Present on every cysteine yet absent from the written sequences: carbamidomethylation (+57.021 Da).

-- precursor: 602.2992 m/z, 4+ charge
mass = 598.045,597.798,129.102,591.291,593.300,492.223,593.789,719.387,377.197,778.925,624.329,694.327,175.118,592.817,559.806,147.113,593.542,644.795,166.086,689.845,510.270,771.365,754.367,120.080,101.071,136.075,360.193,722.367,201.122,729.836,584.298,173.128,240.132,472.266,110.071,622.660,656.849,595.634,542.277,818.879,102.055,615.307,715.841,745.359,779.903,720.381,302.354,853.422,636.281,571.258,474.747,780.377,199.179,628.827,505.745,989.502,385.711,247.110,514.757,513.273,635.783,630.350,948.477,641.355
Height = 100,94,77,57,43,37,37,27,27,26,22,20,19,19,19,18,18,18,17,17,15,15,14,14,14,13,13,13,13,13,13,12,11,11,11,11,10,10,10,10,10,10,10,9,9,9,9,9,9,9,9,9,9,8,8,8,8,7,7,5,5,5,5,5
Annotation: 101.07 a1, 102.06 Imm-E, 175.12 y1, 360.19 y6^2, 377.20 y3, 385.71 b6^2, 474.75 y8^2, 492.22 y4, 505.75 b8-H2O^2, 510.27 y9^2, 513.27 b4, 514.76 b8^2, 559.81 y10^2, 571.26 b9-H2O^2, 591.29 y5, 597.80 p-H2O^4, 598.05 p-NH3^4, 615.31 y11-H2O^2, 624.33 y11^2, 635.78 b10-H2O^2, 636.28 b10-NH3^2, 644.80 b10^2, 689.85 y12^2, 694.33 b11^2, 719.39 y6, 729.84 b12^2, 745.36 y13-H2O^2, 754.37 y13^2, 771.37 b13-H2O^2, 780.38 b13^2, 818.88 y14^2, 948.48 y8
Top hit: QLRDKEEEMEVATQKVDAMR
Conf.: very strong, 99%
Modifications: none; Calculated monoisotopic mass: 2405.1679 Da; Bonds covered: 14 of 19; Source protein: Serine/threonine-protein kinase MRCK beta (CDC42BPB, Q9Y5S2); Location: 597-616; Observed mass: 2405.168 Da; Order taken from the database: Q1-D4, K5-E6, A18-M19

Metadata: The sample comes from Homo sapiens. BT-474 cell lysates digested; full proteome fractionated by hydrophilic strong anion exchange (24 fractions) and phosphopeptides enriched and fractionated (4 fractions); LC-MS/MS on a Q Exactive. The sample: material: cultured breast cancer cells. Enzyme used for proteolysis: trypsin. Frag. method: HCD.